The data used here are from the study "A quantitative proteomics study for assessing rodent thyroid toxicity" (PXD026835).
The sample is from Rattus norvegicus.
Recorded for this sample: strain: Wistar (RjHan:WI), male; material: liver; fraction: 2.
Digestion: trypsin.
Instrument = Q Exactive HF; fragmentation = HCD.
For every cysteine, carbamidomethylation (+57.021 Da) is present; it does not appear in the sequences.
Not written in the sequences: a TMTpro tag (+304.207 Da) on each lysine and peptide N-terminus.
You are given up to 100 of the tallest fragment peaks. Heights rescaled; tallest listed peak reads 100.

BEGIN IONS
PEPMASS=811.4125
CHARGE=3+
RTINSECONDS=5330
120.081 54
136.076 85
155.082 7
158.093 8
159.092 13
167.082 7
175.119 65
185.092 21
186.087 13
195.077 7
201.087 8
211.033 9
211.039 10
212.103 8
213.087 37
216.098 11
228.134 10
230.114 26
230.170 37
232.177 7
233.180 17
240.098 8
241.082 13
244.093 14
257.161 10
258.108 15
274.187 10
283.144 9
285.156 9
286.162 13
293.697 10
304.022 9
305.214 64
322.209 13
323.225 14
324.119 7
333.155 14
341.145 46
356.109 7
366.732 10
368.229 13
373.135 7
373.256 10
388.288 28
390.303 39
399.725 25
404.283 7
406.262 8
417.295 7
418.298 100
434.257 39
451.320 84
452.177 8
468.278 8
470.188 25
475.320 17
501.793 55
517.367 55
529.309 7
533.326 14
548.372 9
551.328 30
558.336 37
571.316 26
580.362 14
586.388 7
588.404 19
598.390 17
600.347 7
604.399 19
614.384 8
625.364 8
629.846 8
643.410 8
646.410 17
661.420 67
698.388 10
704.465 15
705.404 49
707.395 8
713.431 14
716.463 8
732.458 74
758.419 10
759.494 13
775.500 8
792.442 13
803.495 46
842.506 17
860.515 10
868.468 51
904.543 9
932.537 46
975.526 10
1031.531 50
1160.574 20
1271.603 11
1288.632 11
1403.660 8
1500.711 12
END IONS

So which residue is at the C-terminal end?
Arginine, R.

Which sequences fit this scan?
* IVSGAAEPDQEYYFGQVVR | 90%

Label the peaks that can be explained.
mz,ion
175.12,y1
274.19,y2
373.26,y3
558.34,y5
705.40,y6
868.47,y7
1031.53,y8
1160.57,y9
1288.63,y10
1403.66,y11
1500.71,y12
418.30,b1
517.37,b2
604.40,b3
661.42,b4
732.46,b5
803.50,b6
932.54,b7
158.09,y1-NH3
257.16,y2-NH3
1271.60,y10-NH3
586.39,b3-H2O
643.41,b4-H2O
390.30,a1
704.47,a5
775.50,a6
904.54,a7
185.09,internal-PD-CO
186.09,internal-GQ
201.09,internal-AE
213.09,internal-PD
216.10,internal-SGA
228.13,internal-QV
230.11,internal-QE-CO
240.10,internal-QE-H2O
244.09,internal-DQ
258.11,internal-QE
285.16,internal-GQV
333.16,internal-FGQ
341.15,internal-PDQ
373.14,internal-DQE
470.19,internal-EPDQ
120.08,Imm-F
136.08,Imm-Y
305.21,tag ion

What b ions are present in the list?
b1, b2, b3, b4, b5, b6 and b7.